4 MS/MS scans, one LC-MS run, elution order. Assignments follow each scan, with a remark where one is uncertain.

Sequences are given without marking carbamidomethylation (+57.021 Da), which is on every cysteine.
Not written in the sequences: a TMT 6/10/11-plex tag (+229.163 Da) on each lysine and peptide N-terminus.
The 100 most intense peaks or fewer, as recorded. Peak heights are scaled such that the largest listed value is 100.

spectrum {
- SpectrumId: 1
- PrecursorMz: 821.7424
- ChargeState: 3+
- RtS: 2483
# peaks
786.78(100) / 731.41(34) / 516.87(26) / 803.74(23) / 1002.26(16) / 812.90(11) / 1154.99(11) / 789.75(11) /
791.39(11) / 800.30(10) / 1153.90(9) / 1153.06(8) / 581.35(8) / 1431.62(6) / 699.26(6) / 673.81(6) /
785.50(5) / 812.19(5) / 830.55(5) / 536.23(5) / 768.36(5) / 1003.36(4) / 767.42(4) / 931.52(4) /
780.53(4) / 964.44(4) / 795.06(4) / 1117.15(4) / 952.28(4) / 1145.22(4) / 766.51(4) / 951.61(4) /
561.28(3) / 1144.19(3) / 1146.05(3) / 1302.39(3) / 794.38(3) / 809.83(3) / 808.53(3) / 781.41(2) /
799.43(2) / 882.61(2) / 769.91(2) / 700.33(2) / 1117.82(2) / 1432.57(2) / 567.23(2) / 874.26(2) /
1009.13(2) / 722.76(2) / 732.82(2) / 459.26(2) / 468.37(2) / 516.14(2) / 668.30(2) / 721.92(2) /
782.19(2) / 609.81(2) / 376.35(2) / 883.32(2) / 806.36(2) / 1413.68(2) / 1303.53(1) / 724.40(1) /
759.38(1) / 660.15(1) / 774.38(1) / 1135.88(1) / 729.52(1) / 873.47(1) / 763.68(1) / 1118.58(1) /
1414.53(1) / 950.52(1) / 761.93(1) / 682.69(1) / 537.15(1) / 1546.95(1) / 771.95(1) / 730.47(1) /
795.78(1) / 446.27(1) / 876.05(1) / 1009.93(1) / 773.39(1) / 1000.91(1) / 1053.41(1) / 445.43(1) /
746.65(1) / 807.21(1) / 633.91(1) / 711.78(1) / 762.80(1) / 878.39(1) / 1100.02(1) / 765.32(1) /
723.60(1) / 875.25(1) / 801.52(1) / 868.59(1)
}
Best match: SENKN[Deamidated]EGQDATMYCK
Confidence: medium
Alternatives: SEN[Deamidated]KNEGQDATMYCK - very low
Localization is not certain.
Species: Homo sapiens
Fragment annotation (best match):
536.23	y2
699.26	y3
830.55	y4
931.52	y5
1002.26	y6
1302.39	y9
1431.62	y10
516.87	b5²⁺
581.35	b6²⁺
673.81	b8²⁺
731.41	b9²⁺
964.44	b13²⁺
537.15	y2 M+1
700.33	y3 M+1
1003.36	y6 M+1
1303.53	y9 M+1
1432.57	y10 M+1

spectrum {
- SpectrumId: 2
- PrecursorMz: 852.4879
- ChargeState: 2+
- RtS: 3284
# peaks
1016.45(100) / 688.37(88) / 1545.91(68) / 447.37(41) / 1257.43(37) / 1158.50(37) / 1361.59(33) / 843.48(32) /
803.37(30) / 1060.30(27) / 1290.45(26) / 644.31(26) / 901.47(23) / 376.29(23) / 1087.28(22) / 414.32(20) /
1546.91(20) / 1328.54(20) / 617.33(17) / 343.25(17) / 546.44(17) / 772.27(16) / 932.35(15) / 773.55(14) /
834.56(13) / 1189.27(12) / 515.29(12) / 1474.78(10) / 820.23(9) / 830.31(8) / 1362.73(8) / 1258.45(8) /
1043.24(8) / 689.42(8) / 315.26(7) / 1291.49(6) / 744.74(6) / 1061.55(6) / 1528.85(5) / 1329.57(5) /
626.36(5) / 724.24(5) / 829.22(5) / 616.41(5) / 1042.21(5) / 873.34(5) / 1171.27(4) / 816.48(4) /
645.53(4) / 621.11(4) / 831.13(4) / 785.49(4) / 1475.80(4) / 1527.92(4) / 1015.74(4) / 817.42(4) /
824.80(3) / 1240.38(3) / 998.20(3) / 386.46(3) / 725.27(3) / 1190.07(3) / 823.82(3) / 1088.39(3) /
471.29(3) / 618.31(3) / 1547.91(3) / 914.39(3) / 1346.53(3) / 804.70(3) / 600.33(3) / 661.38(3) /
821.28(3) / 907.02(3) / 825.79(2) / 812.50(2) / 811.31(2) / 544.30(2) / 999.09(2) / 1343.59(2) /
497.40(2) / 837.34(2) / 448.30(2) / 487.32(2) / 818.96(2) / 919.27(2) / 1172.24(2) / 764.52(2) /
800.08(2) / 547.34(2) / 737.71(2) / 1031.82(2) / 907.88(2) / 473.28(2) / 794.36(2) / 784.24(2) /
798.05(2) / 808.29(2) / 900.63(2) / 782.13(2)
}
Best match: LATEQEDAAVAK
Confidence: fairly high
Mods: only the fixed ones
Chemical formula: C68[13C]8H128N16[15N]2O25
Cleavages seen: 11 of 11
Species: Homo sapiens
Termini: one end was not made by the enzyme
Fragment annotation:
376.29	y1
447.37	y2
546.44	y3
617.33	y4
688.37	y5
803.37	y6
932.35	y7
1060.30	y8
1189.27	y9
1290.45	y10
1361.59	y11
343.25	b1
414.32	b2
515.29	b3
644.31	b4
772.27	b5
901.47	b6
1016.45	b7
1087.28	b8
1158.50	b9
1257.43	b10
1328.54	b11
600.33	y4-NH3
785.49	y6-H2O
914.39	y7-H2O
1343.59	y11-H2O
497.40	b3-H2O
626.36	b4-H2O
315.26	a1
487.32	a3
616.41	a4
843.48	parent-H2O²⁺
448.30	y2 M+1
547.34	y3 M+1
618.31	y4 M+1
689.42	y5 M+1
1088.39	b8 M+1
1190.07	y9 M+1
1258.45	b10 M+1
1291.49	y10 M+1
1329.57	b11 M+1
1362.73	y11 M+1

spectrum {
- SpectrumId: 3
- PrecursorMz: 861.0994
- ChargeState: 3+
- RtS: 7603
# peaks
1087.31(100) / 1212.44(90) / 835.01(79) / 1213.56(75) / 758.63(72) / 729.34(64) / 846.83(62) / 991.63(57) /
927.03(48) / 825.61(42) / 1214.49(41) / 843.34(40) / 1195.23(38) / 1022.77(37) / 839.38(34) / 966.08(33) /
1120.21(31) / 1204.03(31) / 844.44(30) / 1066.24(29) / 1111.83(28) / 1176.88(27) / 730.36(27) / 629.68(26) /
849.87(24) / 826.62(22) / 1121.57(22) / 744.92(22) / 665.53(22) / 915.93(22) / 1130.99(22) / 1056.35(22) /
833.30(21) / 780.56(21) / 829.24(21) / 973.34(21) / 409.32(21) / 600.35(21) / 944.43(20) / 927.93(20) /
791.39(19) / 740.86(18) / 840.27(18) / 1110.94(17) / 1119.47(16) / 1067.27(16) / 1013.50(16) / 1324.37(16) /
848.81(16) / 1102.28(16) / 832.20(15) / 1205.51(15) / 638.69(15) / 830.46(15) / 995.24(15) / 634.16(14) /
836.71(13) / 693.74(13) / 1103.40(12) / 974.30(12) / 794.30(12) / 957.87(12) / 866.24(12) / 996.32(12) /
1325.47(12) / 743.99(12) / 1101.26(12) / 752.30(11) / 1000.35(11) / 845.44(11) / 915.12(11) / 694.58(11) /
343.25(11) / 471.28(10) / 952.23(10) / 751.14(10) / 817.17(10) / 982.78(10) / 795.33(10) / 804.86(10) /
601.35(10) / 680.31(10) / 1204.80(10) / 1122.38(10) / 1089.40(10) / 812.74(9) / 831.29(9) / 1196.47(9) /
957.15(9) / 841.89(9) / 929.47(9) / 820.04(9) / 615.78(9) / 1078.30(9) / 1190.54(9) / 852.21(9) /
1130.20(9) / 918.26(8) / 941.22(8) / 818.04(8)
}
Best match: LQEEMLQREEAENTLQ[Deamidated]SFR
Confidence: medium
Alternatives: LQEEMLQREEAEN[Deamidated]TLQSFR - very low
Localization is not certain.
Species: Homo sapiens
Fragment annotation (best match):
752.30	y6
866.24	y7
995.24	y8
1066.24	y9
1195.23	y10
1324.37	y11
740.86	y12²⁺
804.86	y13²⁺
927.03	y15²⁺
991.63	y16²⁺
1120.21	y18²⁺
729.34	b4
973.34	b6
1101.26	b7
693.74	b9²⁺
758.63	b10²⁺
966.08	b14²⁺
1022.77	b15²⁺
1087.31	b16²⁺
1204.03	b18²⁺
730.36	b4 M+1
974.30	b6 M+1
996.32	y8 M+1
1067.27	y9 M+1
1325.47	y11 M+1

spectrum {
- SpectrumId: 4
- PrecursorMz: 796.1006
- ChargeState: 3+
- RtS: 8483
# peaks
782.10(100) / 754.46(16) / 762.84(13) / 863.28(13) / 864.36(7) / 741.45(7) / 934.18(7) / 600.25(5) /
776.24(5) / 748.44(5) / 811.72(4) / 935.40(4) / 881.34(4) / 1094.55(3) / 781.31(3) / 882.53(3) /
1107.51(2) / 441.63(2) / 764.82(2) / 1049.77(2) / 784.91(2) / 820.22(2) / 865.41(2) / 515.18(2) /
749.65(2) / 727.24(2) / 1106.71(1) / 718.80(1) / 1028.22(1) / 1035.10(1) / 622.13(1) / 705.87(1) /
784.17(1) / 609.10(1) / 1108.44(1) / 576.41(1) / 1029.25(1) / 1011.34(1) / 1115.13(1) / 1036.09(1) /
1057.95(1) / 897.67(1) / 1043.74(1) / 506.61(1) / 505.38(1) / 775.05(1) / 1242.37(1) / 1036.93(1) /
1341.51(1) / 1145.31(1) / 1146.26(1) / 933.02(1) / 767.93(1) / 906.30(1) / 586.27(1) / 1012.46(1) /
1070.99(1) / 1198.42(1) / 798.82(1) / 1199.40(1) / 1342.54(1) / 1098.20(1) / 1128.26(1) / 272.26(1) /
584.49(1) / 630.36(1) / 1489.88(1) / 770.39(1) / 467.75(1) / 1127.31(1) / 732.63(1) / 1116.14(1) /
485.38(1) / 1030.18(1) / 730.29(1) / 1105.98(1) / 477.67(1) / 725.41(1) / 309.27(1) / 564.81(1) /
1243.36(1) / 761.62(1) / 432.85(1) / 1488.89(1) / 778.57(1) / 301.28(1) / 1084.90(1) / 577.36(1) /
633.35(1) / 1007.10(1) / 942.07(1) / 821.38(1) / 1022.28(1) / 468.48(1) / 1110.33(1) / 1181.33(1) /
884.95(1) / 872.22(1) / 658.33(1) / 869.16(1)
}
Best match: AGFAGDDAPRAVFPSIVGR[Deamidated]PR
Confidence: very low
Alternatives: AGFAGDDAPR[Deamidated]AVFPSIVGRPR - very low
Localization is not certain.
Fragment annotation (best match):
441.63	y8²⁺
600.25	y11²⁺
762.84	y14²⁺
748.44	b6
863.28	b7
934.18	b8
864.36	b7 M+1

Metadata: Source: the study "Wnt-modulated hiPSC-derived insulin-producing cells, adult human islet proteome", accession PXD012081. Organism: Homo sapiens. Conditions of this sample: run type: fraction series; material: hiPSC-derived pancreatic endocrine cells and adult pancreatic islets (mixed in TMT pool); extract: basic pH reversed-phase peptide fraction. Proteins were proteolysed with trypsin. Tandem mass spectra were obtained on Orbitrap Fusion by means of CID fragmentation. Low-resolution MS/MS; allow 0.5 m/z on fragment masses.